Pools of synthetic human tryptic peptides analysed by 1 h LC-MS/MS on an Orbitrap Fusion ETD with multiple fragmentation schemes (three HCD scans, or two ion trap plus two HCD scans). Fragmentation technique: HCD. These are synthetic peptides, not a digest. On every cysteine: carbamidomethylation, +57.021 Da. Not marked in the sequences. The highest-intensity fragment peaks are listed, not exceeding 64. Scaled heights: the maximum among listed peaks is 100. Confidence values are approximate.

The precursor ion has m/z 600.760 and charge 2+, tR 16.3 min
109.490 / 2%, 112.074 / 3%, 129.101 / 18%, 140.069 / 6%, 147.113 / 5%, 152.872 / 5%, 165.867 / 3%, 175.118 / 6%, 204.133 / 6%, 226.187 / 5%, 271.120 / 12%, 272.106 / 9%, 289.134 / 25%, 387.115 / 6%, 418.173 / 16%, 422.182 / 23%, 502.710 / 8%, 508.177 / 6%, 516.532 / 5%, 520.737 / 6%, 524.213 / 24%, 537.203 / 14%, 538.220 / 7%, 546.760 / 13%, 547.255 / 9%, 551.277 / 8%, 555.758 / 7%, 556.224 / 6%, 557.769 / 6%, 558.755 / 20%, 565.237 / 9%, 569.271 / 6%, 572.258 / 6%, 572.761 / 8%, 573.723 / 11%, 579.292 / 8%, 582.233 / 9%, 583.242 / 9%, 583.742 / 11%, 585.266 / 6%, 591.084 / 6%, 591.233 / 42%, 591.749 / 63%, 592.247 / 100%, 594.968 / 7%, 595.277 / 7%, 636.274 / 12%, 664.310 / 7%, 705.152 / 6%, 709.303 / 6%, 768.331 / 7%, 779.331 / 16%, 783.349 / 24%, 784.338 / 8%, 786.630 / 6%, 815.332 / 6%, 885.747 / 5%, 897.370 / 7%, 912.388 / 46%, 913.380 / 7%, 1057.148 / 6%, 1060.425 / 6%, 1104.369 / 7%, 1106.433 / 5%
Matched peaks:
- y(1), 175.12
- b(2)-H2O, 271.12
- b(2)-NH3, 272.11
- b(2), 289.13
- b(3), 418.17
- y(3), 422.18
- y(8)++, 520.74
- y(4), 537.20
- b(4), 565.24
- precursor-H2O++, 591.75
- precursor-NH3++, 592.25
- y(5), 636.27
- b(5), 664.31
- b(6), 779.33
- y(6), 783.35
- y(7), 912.39
Candidate: CKEFVDSCR
Match confidence: 99%
Other possibilities: n/a
Chemical formula: C48H77N15O17S2; Calculated monoisotopic mass: 1199.5063 Da; Bonds covered: 7 of 8; Observed mass: 1199.505 Da; Order taken from the database: S7-C8